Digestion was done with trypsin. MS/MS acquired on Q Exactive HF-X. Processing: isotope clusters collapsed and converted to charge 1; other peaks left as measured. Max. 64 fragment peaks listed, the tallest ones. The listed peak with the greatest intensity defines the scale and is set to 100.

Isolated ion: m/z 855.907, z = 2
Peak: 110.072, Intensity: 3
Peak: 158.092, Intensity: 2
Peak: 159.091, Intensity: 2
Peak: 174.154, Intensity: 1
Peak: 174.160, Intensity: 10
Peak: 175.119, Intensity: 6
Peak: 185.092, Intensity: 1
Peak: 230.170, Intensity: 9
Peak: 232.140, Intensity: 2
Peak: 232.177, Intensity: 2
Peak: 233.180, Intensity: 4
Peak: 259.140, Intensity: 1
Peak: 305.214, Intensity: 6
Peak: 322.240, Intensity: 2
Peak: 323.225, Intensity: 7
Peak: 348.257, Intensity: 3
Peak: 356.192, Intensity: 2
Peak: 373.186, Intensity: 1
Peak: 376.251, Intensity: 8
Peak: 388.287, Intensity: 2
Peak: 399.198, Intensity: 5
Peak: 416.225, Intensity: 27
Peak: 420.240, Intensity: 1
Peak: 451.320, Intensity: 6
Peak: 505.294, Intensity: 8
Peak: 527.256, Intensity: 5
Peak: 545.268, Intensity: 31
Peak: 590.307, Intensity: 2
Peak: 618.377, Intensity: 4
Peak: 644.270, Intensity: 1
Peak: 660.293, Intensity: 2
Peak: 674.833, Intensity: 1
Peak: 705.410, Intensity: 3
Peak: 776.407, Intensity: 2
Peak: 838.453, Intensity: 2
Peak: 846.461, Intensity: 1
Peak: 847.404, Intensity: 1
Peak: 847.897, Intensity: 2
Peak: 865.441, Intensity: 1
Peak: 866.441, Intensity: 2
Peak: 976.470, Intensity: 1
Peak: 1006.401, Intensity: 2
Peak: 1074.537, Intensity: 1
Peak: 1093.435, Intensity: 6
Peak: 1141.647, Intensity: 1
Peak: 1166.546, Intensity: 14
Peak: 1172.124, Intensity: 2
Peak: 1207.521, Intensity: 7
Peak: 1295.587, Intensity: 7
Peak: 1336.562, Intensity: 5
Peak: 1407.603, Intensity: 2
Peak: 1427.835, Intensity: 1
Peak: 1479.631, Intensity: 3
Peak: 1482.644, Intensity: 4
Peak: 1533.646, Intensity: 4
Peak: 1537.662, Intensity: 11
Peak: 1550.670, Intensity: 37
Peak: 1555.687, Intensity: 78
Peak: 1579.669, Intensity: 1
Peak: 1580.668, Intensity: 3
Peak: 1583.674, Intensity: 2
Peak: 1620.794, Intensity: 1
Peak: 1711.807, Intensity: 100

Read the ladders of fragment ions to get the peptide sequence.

The neutral mass calculated from the precursor m/z 855.907 and charge 2+ is 1709.799 Da.

y series, C-terminal end first, starting from the mass of water plus a proton (19.018):
y1 175.119: +156.101 = R
y2 232.140: +57.021 = G
y4 416.225: +184.085 = a gap that may be P + S (this step gives no order)
y5 545.268: +129.043 = E
y6 660.293: +115.025 = D
y8 1006.401: +346.108 = a gap that may be C(+57.02) + W (this step gives no order)
y9 1093.435: +87.034 = S
From the end of the y ladder to the whole peptide (MH+): 617.37 = an open gap

b series, N-terminal end first, starting from the mass of a proton (1.007):
b1 376.251: +375.244 = A with the terminal +304.21
b2 505.294: +129.043 = E
b3 618.377: +113.083 = L/I
b4 705.410: +87.033 = S
b5 865.441: +160.031 = C(+57.02)
b7 1166.546: +301.105 = a gap that may be D + W (this step gives no order)
b8 1295.587: +129.041 = E

b 865.441 plus y 660.293 differs from the neutral mass plus two protons by 186.08 = W

These singly charged ions give only part of the sequence: (+304.21)-AELSC(+57.02)WDE<184.085>GR. L = Leu or Ile.

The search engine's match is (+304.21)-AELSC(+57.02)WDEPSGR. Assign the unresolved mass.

PS accounts for the 184.085 gap (calc. 184.085).
The peptide's calculated mass is 1709.800 Da.

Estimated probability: 99%
Peak labels: {"175.12": "y1", "232.14": "y2", "416.23": "y4", "545.27": "y5", "660.29": "y6", "1006.40": "y8", "1093.44": "y9", "376.25": "b1", "505.29": "b2", "618.38": "b3", "705.41": "b4", "865.44": "b5", "1166.55": "b7", "1295.59": "b8", "158.09": "y1-NH3", "399.20": "y4-NH3", "527.26": "y5-H2O", "348.26": "a1", "159.09": "W immonium", "305.21": "whole tag"}